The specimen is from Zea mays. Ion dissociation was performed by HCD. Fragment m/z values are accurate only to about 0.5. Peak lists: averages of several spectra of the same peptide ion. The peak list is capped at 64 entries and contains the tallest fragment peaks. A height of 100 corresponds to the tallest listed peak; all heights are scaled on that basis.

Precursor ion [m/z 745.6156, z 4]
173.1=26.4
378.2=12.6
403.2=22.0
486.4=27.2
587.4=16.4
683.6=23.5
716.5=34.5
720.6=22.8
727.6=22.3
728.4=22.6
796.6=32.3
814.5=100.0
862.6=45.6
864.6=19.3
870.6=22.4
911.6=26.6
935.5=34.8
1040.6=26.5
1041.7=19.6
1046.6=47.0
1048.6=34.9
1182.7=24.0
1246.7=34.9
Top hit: VLHHLDVFDDGDLDAAAEALDDM(ox)PIKK
Estimated probability: 60%
Competing matches: anything else (prob. 40%)
Matched peaks:
862.6,y7
1046.6,y9
1246.7,y11
814.5,b7
796.6,b14(2+)
587.4,b10-H2O(2+)
1048.6,a9